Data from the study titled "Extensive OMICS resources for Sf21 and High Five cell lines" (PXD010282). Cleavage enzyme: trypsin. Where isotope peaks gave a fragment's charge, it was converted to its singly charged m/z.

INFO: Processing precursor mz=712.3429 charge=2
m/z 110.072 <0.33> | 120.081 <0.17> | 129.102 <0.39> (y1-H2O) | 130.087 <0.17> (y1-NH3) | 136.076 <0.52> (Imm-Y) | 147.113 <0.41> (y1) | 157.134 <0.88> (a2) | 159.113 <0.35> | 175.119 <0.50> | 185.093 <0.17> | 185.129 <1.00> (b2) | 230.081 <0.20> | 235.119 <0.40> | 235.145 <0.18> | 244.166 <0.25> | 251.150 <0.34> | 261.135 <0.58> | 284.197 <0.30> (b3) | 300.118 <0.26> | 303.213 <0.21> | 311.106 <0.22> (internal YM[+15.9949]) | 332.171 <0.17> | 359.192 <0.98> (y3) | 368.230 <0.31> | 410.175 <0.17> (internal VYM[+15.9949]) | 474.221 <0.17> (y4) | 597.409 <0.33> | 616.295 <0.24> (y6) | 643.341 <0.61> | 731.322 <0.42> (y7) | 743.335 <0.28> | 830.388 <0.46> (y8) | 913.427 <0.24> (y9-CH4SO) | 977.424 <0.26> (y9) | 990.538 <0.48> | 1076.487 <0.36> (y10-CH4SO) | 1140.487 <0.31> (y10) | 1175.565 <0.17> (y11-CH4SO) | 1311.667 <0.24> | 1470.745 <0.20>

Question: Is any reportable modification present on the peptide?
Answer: Yes. What should be reported: oxidation on M5.

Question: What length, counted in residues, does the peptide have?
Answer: The peptide has 13 residues.

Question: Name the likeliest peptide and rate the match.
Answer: AIVYM[+15.9949]VDAADPDK (0.99)

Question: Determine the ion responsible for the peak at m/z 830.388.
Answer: m/z 830.388 is assigned as y8, that is, the last 8 residues (VDAADPDK), charge 1+.

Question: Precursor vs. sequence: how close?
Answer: The expected m/z is 712.3423, making the error +0.8 ppm.

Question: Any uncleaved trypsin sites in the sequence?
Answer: The peptide contains none.